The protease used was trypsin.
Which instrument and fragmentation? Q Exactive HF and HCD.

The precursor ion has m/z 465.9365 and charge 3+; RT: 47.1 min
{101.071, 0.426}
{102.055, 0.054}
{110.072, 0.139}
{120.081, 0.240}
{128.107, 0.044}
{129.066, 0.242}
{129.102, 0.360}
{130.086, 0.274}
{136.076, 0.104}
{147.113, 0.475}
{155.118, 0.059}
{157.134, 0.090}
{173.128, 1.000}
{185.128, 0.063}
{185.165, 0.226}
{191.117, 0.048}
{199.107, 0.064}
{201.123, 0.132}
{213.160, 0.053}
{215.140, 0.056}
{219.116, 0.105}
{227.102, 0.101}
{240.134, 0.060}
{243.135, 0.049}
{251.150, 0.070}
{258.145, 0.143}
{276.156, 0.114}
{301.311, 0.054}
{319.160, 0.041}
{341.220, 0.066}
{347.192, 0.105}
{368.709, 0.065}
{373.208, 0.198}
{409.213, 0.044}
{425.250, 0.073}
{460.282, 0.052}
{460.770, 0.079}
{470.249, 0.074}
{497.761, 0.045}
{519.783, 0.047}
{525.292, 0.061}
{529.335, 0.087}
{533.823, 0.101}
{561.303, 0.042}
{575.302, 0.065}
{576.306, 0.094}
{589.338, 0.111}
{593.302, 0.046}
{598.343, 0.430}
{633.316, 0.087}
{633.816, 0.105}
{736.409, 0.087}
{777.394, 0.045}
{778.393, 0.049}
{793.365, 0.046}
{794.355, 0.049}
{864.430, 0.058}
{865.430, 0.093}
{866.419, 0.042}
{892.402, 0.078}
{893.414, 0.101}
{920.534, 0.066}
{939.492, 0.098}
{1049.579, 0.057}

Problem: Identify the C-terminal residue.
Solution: Lysine (K)

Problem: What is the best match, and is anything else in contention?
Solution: SIETLRVHLAEK
Assignment confidence: 0.99
Other contenders: nothing close

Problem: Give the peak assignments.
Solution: immonium E = 102.055, immonium H = 110.072, y1-H2O = 129.102, y1-NH3 = 130.086, y1 = 147.113, a2 = 173.128, b2 = 201.123, y2-H2O = 258.145, y2 = 276.156, y3 = 347.192, y4 = 460.282, y9^2+ = 533.823, y10-H2O^2+ = 589.338, y10^2+ = 598.343

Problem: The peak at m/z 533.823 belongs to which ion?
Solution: m/z 533.823 is due to y9^2+, that is, the last 9 residues (TLRVHLAEK), charge 2+.